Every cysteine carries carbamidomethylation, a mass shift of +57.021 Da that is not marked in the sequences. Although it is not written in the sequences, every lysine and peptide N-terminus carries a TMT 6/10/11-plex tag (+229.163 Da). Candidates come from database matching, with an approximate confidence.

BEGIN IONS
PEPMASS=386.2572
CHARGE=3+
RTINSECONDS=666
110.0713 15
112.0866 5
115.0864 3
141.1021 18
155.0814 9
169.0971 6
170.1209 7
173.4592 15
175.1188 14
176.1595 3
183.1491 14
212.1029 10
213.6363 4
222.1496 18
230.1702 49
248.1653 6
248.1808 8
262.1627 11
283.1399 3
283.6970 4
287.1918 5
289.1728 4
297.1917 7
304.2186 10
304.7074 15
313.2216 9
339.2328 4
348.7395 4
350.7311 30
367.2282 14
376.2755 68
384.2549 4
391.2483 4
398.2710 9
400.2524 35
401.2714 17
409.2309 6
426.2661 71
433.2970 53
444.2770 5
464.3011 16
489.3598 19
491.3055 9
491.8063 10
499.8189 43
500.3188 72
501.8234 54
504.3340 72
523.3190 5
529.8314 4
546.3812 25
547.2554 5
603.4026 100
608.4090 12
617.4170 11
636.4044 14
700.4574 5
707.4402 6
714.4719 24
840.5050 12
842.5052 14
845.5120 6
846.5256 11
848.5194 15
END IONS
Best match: GRPIAGK, probability 0.99
Elemental formula: C46[13C]8H95N13[15N]2O12 | Monoisotopic mass: 1155.7494 Da | Backbone bonds with an ion: 6 of 6 | From protein: Copper chaperone for superoxide dismutase (CCS, O14618) | Neutral mass: 1155.750 Da | Residues whose order the peaks leave open: none
Fragment ions: 112.0866 is imm(R-NH3) | 213.6363 is b2-NH3²⁺ | 222.1496 is b2²⁺ | 230.1702 is whole tag | 262.1627 is b3-NH3²⁺ | 287.1918 is b1 | 376.2755 is y1 | 391.2483 is b6²⁺ | 426.2661 is b2-NH3 | 433.2970 is y2 | 504.3340 is y3 | 523.3190 is b3-NH3 | 617.4170 is y4 | 636.4044 is b4-NH3 | 707.4402 is b5-NH3 | 714.4719 is y5

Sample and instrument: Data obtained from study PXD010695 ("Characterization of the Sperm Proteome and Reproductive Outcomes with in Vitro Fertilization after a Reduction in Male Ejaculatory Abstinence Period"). The sample originates from Homo sapiens. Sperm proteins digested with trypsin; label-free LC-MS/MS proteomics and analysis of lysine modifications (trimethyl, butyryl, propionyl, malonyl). Experimental condition: material: sperm from semen; clinical group: normal. Digestion: trypsin. Instrument used: Orbitrap Fusion. Fragmentation used: HCD.